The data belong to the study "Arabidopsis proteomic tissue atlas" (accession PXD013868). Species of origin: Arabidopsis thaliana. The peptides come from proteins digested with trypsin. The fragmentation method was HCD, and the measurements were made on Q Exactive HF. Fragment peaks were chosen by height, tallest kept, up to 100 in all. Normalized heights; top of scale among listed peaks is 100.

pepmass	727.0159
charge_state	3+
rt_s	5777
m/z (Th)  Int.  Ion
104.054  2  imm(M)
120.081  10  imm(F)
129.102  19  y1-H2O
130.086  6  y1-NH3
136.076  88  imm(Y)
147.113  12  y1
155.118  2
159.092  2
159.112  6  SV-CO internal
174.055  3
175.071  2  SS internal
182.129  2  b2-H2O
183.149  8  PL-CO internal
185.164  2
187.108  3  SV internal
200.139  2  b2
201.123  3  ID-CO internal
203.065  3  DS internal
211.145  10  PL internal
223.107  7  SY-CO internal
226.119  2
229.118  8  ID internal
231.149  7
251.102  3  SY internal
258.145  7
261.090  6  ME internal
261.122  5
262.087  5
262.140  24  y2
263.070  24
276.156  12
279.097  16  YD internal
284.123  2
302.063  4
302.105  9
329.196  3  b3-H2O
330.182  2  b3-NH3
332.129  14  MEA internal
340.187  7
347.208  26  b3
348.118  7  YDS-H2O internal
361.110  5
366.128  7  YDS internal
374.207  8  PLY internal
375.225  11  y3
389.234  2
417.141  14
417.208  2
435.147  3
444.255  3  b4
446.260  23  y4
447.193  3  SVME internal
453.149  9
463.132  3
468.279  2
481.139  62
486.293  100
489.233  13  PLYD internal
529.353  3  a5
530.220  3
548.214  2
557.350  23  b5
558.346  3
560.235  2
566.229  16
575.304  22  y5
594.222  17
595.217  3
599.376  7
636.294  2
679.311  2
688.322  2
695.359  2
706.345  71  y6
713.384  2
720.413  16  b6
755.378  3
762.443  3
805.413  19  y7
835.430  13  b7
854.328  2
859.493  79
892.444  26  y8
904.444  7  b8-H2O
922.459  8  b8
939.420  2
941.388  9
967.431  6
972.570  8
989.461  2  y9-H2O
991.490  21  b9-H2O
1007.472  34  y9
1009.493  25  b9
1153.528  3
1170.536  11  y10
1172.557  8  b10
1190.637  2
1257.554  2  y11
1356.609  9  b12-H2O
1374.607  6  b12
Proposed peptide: KAFPLYDSSYDSVMEAIDK - 99%
Modified residues: none; Chemical formula: C98H147N21O33S; Calculated mass: 2178.0191 Da; Error: +3.1 ppm; Explained intensity: 59%; Bonds covered: 17 of 18; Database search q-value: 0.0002; Observed mass: 2178.026 Da; Residues the ladder does not order: K1-A2